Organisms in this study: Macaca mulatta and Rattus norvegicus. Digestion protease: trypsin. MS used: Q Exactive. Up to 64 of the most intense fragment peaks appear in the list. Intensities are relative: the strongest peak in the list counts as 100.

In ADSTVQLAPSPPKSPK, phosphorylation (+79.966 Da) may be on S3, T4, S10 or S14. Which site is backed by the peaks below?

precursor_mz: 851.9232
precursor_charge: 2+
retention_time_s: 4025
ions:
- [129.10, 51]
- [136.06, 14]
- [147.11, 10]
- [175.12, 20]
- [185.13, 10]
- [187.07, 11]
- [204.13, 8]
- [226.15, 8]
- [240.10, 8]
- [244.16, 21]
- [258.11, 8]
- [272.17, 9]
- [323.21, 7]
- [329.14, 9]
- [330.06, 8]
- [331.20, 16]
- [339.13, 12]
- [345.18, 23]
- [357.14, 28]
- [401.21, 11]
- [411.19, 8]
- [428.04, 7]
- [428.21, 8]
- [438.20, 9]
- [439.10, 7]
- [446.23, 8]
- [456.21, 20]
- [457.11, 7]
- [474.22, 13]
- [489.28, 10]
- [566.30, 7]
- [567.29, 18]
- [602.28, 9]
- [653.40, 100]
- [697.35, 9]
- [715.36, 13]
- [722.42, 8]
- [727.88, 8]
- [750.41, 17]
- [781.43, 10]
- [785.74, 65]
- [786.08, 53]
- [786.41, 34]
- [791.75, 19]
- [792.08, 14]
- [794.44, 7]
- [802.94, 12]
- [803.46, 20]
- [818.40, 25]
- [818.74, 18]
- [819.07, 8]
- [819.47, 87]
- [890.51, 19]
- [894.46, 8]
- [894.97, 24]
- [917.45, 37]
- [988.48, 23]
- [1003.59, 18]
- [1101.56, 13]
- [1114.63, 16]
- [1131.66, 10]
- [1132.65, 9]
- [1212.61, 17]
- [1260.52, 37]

The modification is assigned to S10: ADSTVQLAPS[+79.9663]PPKSPK. S10 accounts for y3 at 331.20 and y6 at 653.40, which S14 cannot do. S10 accounts for y8 at 917.45, y9 at 988.48 and y10 at 1101.56, which T4 cannot do. Agreement with b7 at 715.36, y8 at 917.45 and y9 at 988.48 is found for S10 but not for S3.

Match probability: 0.99
Explained peaks: {"129.10": "y1-18", "147.11": "y1", "185.13": "LA internal", "187.07": "b2", "226.15": "y2-18", "244.16": "y2", "323.21": "PPK internal", "331.20": "y3", "357.14": "b4-18", "446.23": "a5", "456.21": "b5-18", "474.22": "b5", "602.28": "b6", "653.40": "y6", "697.35": "b7-18", "715.36": "b7", "722.42": "y7-98", "819.47": "y8-98", "890.51": "y9-98", "917.45": "y8", "988.48": "y9", "1003.59": "y10-98", "1101.56": "y10"}